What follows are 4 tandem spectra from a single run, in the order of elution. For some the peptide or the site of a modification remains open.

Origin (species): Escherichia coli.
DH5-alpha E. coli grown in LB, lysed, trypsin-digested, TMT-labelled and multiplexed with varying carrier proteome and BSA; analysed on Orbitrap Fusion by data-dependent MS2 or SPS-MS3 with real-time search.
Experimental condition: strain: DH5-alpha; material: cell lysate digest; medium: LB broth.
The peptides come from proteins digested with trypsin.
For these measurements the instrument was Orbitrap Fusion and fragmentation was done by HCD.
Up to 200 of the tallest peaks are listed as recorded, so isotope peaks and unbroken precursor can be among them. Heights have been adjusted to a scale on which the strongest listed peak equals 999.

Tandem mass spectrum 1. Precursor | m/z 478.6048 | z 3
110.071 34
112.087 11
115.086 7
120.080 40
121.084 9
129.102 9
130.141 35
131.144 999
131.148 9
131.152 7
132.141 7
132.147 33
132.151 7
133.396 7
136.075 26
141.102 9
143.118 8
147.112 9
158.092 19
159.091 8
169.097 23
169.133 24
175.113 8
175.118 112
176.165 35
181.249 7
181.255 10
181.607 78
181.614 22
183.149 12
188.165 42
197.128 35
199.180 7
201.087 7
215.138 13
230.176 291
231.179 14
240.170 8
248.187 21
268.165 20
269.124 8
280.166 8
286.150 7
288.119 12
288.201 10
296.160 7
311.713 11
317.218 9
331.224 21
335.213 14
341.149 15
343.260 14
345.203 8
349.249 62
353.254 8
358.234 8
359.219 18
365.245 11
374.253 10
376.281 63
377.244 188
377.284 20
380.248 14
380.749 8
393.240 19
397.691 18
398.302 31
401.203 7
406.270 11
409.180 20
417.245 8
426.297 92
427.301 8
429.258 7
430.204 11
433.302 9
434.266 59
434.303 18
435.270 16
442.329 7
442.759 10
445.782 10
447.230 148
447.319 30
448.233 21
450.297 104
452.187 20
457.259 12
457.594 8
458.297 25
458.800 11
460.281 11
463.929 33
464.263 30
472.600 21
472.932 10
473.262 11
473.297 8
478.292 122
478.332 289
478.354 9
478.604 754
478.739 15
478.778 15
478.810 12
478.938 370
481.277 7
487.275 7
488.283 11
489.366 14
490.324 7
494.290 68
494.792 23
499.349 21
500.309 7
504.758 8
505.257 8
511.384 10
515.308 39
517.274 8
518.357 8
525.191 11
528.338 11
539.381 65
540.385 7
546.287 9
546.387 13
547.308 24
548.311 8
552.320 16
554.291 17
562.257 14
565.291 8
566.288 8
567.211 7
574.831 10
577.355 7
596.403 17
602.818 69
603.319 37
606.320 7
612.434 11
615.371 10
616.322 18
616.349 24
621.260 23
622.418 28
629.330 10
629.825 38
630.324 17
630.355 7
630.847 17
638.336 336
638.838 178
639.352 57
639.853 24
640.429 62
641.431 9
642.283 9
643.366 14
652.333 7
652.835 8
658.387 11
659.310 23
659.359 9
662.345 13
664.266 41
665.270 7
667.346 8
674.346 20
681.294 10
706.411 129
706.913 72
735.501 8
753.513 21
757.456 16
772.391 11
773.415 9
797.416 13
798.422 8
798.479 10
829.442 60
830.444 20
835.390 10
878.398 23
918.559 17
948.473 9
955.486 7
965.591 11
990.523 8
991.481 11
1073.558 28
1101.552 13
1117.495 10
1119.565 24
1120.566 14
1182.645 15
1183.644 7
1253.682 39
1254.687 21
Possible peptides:
1) [+229.1629]-PVITLPDGSQR, carrying a sodium ion in place of a proton (+21.982 Da) at an undetermined site, probable, 90%
Protein's organism: Escherichia coli
Neutral mass: 1432.793 Da
Peaks accounted for: 131.144 is reporter | 478.604 is p 3+ | 447.230 is y4 | 175.118 is y1 | 664.266 is y6-NH3 | 130.141 is reporter | 622.418 is b4-H2O | 878.398 is y8-NH3 | 472.600 is p-H2O 3+ | 753.513 is b5 | 448.233 is y4 isotope | 158.092 is y1-NH3 | 397.691 is y7 2+ | 554.291 is y10 2+ | 341.149 is y6 2+ | 430.204 is y4-NH3 | 473.262 is p-H2O 3+ 2nd isotope | 112.087 is Imm-R-NH3 | 991.481 is y9-NH3 | 511.384 is a3 | 681.294 is y6 | 472.932 is p-H2O 3+ isotope | 131.148 is reporter | 505.257 is y9 2+ isotope | 504.758 is y9 2+ | 735.501 is b5-H2O | 665.270 is y6-NH3 isotope | 567.211 is y5-NH3 | 286.150 is y2-NH3

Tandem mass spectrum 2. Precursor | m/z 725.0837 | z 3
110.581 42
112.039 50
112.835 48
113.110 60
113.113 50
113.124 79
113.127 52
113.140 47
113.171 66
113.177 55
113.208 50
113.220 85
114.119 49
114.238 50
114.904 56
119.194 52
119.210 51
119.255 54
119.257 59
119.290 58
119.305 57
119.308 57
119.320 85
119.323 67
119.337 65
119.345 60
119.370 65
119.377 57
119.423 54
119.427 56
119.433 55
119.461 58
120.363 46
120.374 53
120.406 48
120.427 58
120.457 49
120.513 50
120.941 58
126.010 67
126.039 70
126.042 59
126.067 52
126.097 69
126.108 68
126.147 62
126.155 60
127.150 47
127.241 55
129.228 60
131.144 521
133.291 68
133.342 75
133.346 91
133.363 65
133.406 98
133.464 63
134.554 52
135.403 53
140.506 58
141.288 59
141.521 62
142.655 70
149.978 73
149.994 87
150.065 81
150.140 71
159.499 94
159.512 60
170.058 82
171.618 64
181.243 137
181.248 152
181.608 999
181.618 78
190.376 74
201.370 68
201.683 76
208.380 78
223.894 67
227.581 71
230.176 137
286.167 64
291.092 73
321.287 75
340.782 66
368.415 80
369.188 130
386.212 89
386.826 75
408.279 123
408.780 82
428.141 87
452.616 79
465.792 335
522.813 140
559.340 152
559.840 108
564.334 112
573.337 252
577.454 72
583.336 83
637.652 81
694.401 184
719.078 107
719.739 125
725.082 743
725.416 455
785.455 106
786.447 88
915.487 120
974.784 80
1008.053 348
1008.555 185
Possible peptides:
1) [+229.1629]-K[+229.1629]LDDNTIEISVTPNR, secure, 99%
Protein's organism: Escherichia coli
Neutral mass: 2172.229 Da
Order not shown by the fragments: K1-D3, I9-T12, P13-R15
Peaks accounted for: 725.082 is p 3+ | 131.144 is reporter | 725.416 is p 3+ isotope | 465.792 is b4 2+ | 573.337 is b6 2+ | 694.401 is b8 2+ | 522.813 is b5 2+ | 369.188 is y3-NH3 | 408.279 is b3 2+ | 915.487 is y8 | 564.334 is b6-H2O 2+ | 719.078 is p-H2O 3+ | 785.455 is b10-H2O 2+ | 386.212 is y3 | 786.447 is y7 | 408.780 is b3 2+ isotope

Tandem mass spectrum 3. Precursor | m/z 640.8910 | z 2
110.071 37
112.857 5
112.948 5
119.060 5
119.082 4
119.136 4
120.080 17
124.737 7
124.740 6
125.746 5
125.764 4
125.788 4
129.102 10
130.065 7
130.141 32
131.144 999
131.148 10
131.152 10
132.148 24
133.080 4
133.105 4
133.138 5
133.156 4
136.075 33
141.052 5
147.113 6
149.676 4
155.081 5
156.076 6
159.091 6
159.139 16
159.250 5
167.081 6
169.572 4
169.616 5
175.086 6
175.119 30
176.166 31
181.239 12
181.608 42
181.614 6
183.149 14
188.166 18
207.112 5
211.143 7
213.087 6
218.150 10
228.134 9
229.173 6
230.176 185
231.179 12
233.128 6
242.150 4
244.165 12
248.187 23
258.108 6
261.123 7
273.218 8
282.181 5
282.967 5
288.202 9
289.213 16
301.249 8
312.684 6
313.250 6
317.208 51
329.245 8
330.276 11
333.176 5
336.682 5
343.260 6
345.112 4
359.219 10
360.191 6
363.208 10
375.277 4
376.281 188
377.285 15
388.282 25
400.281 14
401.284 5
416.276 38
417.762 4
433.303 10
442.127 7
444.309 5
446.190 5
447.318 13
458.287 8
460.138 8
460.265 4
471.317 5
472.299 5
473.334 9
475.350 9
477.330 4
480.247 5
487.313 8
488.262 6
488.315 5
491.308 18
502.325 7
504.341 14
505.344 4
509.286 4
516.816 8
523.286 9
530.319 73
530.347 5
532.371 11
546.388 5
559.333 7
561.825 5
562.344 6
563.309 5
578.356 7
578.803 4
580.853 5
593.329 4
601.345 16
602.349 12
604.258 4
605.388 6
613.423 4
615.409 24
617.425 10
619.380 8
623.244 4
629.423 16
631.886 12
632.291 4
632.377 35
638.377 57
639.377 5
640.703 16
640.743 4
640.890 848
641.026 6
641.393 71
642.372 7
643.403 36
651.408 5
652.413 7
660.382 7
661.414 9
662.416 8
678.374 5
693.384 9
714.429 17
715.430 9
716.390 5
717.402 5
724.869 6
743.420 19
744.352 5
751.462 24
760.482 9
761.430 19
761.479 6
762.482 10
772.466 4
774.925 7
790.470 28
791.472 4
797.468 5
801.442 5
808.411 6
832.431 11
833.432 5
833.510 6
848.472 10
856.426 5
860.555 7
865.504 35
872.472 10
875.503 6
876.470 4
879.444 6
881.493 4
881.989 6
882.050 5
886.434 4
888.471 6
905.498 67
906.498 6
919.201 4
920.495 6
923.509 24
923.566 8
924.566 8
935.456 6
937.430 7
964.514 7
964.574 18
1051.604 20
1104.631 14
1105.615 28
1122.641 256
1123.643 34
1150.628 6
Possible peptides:
1) [+229.1629]-SVNIFDK[+229.1629], secure, 99%
Protein's organism: Escherichia coli
Neutral mass: 1279.767 Da
Order not shown by the fragments: none
Peaks accounted for: 131.144 is reporter | 640.890 is p 2+ | 376.281 is y1 | 530.319 is b3 | 641.393 is p 2+ isotope | 905.498 is b6 | 638.377 is y3 | 317.208 is b1 | 416.276 is b2 | 643.403 is b4 | 865.504 is y5 | 632.377 is p-NH3 2+ | 130.141 is reporter | 790.470 is b5 | 388.282 is a2 | 132.148 is reporter isotope | 615.409 is a4 | 751.462 is y4 | 964.574 is y6 | 491.308 is y2 | 120.080 is Imm-F | 289.213 is a1 | 377.285 is y1 isotope | 631.886 is p-H2O 2+ | 131.148 is reporter | 848.472 is y5-NH3 | 131.152 is reporter | 762.482 is a5 | 502.325 is a3 | 906.498 is b6 isotope | 888.471 is b6-NH3 | 639.377 is y3 isotope | 772.466 is b5-H2O | 791.472 is b5 isotope

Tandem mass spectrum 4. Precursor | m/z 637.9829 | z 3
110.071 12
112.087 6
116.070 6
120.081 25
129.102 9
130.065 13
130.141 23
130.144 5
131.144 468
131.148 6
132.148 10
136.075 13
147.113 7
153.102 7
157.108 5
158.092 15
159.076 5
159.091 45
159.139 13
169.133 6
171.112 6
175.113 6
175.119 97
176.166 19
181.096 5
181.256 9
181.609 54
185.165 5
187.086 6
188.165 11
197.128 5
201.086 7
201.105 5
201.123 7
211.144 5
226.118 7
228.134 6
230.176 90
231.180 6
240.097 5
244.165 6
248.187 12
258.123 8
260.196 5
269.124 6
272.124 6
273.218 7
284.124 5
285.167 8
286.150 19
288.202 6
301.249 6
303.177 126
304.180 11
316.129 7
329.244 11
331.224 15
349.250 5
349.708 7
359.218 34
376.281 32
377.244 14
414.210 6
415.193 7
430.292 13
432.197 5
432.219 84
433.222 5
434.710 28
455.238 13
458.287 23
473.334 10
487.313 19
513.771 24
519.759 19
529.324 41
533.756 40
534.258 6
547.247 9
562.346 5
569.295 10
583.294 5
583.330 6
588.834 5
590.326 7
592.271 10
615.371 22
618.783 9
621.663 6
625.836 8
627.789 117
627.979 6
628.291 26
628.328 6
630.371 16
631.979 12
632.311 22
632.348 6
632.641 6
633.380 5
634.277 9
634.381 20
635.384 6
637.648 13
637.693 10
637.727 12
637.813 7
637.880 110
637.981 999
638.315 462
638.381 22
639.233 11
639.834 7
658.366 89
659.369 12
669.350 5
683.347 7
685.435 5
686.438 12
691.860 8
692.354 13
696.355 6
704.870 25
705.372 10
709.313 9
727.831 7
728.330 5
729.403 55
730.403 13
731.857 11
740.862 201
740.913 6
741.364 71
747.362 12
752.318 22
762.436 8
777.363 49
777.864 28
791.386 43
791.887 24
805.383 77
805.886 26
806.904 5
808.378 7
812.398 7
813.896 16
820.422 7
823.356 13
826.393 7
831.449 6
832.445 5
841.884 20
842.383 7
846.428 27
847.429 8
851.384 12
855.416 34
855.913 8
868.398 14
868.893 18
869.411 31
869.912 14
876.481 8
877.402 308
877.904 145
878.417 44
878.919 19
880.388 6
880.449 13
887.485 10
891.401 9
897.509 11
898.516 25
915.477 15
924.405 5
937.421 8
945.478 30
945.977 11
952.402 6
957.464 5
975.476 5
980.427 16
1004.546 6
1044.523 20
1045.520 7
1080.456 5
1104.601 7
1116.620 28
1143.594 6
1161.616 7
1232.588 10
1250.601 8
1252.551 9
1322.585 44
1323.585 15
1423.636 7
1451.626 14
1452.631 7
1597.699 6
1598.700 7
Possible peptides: not identified
Neutral mass: 1910.927 Da